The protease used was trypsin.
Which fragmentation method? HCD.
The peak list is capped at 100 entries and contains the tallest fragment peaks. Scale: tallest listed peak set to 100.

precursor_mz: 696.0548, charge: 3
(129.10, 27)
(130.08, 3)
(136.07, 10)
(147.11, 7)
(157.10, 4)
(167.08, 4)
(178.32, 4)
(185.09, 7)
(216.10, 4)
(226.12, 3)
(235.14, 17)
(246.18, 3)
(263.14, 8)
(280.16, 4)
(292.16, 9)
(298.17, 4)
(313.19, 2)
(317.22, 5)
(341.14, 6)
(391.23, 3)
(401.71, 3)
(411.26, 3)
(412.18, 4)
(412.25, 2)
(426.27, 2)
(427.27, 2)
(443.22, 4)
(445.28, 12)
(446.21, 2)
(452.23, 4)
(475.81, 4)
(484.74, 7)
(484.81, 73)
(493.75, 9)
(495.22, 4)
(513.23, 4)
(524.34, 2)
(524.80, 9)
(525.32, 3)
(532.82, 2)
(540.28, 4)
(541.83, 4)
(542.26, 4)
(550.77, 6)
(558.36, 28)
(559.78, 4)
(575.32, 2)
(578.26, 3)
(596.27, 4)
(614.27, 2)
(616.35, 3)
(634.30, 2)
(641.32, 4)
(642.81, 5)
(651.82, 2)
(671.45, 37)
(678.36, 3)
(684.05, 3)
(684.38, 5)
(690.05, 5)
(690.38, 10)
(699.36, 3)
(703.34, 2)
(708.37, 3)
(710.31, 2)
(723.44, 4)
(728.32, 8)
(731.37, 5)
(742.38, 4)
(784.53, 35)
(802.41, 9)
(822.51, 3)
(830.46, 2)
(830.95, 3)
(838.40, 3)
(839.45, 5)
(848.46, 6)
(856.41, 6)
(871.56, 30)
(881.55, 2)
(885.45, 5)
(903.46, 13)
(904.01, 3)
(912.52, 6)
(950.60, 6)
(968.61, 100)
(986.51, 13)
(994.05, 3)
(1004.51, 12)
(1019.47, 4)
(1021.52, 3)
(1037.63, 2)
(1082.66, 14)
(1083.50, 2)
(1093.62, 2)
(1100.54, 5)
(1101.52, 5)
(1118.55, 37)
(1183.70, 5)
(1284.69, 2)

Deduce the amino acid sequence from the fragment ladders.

For precursor m/z 696.0548 and charge 3+: neutral mass 2085.143 Da.

From a start of water plus a proton (19.018), the y ions read from the C-terminal end:
y1 147.11: +128.09 = K
y2 246.18: +99.07 = V
y3 317.22: +71.04 = A
y4 445.28: +128.06 = Q
y5 558.36: +113.08 = L/I
y6 671.45: +113.09 = L/I
y7 784.53: +113.08 = L/I
y8 871.56: +87.03 = S
y9 968.61: +97.05 = P
y10 1082.66: +114.05 = N
y11 1183.70: +101.04 = T
The whole peptide (MH+) lies 902.45 above the last y ion, matching unidentified residues

b ions read from the N-terminal end; the starting point is a proton (1.007):
b2 263.14: +262.13 = possibly V + Y (order not shown)
b3 391.23: +128.09 = K
b5 616.35: +225.12 = possibly P + Q (order not shown)
b6 731.37: +115.02 = D
b7 802.41: +71.04 = A
b8 903.46: +101.05 = T
b9 1004.51: +101.05 = T
b10 1118.55: +114.04 = N

The steps fix (262.13 Da)K(225.12 Da)DATTNPSLLLQAVK, where a mass stands for residues that they leave open. L is written for L/I.

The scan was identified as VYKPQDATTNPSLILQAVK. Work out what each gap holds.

VY weighs 262.132, for the gap of 262.13.
PQ weighs 225.111, for the gap of 225.12.
Total: 2085.147 Da calculated, 2085.143 Da from the precursor.

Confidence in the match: 99%
Labelled peaks:
129.10	y1-H2O
130.08	y1-NH3
136.07	Y immonium
147.11	y1
157.10	internal PS-CO
167.08	internal PS-H2O
185.09	internal PS
216.10	internal TN
226.12	internal PQ
235.14	a2
246.18	y2
263.14	b2
280.16	internal PSL-H2O
292.16	internal YK
298.17	internal PSL
313.19	internal LQA
317.22	y3
341.14	internal PQD
391.23	b3
401.71	b7^2+
411.26	internal PSLI
412.18	internal PQDA
426.27	internal ILQA
427.27	y4-H2O
443.22	b8-H2O^2+
445.28	y4
452.23	b8^2+
475.81	y9-H2O^2+
484.81	y9^2+
493.75	b9-H2O^2+
513.23	internal PQDAT
524.34	internal PSLIL
532.82	y10-H2O^2+
541.83	y10^2+
550.77	b10-H2O^2+
558.36	y5
559.78	b10^2+
614.27	internal PQDATT
616.35	b5
642.81	b12-H2O^2+
651.82	b12^2+
671.45	y6
690.05	p-H2O^3+
690.38	p-NH3^3+
699.36	b13-H2O^2+
708.37	b13^2+
731.37	b6
784.53	y7
802.41	b7
839.45	y16-H2O^2+
848.46	y16^2+
871.56	y8
885.45	b8-H2O
903.46	b8
904.01	y17-NH3^2+
912.52	y17^2+
950.60	y9-H2O
968.61	y9
994.05	y18^2+
1004.51	b9
1082.66	y10
1100.54	b10-H2O
1101.52	b10-NH3
1118.55	b10
1183.70	y11